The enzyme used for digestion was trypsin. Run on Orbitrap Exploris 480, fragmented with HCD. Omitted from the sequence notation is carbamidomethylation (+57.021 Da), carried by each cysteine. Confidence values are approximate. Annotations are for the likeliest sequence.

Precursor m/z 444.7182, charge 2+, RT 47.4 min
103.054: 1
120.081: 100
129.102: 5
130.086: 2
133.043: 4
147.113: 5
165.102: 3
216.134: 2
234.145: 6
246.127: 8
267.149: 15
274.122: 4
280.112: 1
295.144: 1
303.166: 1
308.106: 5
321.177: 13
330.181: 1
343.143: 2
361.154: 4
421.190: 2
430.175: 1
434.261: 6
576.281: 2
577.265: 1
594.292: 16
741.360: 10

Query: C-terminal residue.
Lysine (K).

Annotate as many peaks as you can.
147.113 = y1 +K, 234.145 = y2 +S, 321.177 = y3 +S, 434.261 = y4 +L, 594.292 = y5 +C, 741.360 = y6 +F, 295.144 = b2 +FF, 129.102 = y1-H2O, 130.086 = y1-NH3, 216.134 = y2-H2O, 303.166 = y3-H2O, 576.281 = y5-H2O, 577.265 = y5-NH3, 267.149 = a2, 246.127 = internal-CL-CO, 274.122 = internal-CL, 280.112 = internal-FC-CO, 308.106 = internal-FC, 343.143 = internal-CLS-H2O, 361.154 = internal-CLS, 421.190 = internal-FCL, 120.081 = Imm-F, 133.043 = Imm-C(cam)

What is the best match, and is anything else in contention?
FFCLSSK, 0.99

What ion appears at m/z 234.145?
You are looking at y2 at m/z 234.145, which corresponds to the last 2 residues (SK), charge 1+.